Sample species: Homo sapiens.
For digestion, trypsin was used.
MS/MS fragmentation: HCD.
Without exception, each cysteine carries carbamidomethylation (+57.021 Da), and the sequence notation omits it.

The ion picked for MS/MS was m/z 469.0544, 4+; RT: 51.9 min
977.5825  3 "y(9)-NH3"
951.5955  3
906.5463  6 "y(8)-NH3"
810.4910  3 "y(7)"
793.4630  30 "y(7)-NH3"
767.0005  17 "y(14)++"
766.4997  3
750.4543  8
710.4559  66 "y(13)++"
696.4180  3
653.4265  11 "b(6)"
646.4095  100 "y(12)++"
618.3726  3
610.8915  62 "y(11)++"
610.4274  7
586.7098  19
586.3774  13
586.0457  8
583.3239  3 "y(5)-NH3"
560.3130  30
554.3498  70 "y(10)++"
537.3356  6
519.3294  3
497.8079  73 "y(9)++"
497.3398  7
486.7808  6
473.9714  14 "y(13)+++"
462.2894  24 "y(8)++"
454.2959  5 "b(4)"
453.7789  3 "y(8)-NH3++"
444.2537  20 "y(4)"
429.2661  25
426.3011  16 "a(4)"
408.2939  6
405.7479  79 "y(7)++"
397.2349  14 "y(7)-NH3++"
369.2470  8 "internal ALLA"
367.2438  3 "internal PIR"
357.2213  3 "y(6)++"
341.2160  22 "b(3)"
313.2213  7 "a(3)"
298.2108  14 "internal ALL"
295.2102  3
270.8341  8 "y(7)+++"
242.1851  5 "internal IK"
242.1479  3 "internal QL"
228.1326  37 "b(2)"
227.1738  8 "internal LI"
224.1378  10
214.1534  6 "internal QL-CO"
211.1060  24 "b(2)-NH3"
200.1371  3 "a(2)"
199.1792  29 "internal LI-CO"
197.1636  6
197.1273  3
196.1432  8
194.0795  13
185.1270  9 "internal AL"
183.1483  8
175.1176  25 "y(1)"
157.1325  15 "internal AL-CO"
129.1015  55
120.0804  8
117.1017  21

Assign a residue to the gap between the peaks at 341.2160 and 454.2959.
The step is 113.0799; leucine or isoleucine (L/I) has residue mass 113.0841 and matches it.

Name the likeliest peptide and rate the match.
VQLIKALLALPIRPATR, 99%

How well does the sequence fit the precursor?
Calc. m/z 469.0582, error -8.1 ppm.

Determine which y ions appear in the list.
y1, y4, y6, y7, y8, y9, y10, y11, y12, y13 and y14.